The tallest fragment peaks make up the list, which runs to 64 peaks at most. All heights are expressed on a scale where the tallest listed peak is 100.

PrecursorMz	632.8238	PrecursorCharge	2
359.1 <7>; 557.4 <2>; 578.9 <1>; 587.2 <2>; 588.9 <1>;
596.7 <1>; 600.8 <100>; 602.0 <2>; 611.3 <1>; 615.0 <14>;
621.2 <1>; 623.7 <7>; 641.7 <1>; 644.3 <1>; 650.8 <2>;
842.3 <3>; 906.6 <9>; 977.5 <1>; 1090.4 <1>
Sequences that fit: none found

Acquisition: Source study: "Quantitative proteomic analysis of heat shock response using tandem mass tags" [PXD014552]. Sample species: Saccharomyces cerevisiae. Fragment tolerance: 0.5 m/z.